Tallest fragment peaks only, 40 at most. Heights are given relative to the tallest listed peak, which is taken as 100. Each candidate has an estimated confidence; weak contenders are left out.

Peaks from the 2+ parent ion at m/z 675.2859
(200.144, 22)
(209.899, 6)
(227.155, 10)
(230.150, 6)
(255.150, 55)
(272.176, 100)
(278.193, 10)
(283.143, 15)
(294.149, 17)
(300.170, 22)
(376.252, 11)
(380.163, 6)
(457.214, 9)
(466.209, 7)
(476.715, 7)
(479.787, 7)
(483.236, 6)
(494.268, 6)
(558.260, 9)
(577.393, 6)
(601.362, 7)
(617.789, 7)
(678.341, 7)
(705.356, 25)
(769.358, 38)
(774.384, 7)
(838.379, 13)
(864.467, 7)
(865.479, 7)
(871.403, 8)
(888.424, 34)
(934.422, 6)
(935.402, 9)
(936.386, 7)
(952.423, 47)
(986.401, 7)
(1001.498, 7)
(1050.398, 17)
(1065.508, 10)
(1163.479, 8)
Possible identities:
#1 WLNS[+79.9663]PNTYM[+15.9949]K 99%
PTMs: phosphorylation on S4 and oxidation on M9
Theoretical neutral mass: 1348.5523 Da
Mass error: +3.7 ppm
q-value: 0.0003
Protein: Gamma-adducin (ADD3, Q9UEY8)
Protein positions: 439-448
Organism: Homo sapiens
Neutral mass: 1348.557 Da
Order taken from the database: N3-S4, P5-N6, M9-K10
Assignments: 294.15 (y2); 457.21 (y3); 558.26 (y4); 769.36 (y6); 1050.40 (y8); 1163.48 (y9); 300.17 (b2); 230.15 (y2-CH4SO); 705.36 (y6-CH4SO); 838.38 (y7-H3PO4); 952.42 (y8-H3PO4); 986.40 (y8-CH4SO); 476.72 (y8-H3PO4^2); 1065.51 (y9-H3PO4); 483.24 (b4-H3PO4); 272.18 (a2)

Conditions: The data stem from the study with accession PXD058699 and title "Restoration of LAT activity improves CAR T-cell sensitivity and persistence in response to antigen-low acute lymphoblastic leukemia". Source organism: Homo sapiens. Sample details: strain: Jurkat (CD22BBz CAR clone) co-incubated with NALM6; material: cells; time: 15 min co-incubation; extract: phosphopeptides (TiO2 and Fe-NTA enrichment); fraction: high pH fraction 11. The protease used was trypsin. Recorded with HCD fragmentation (instrument: Q Exactive HF-X).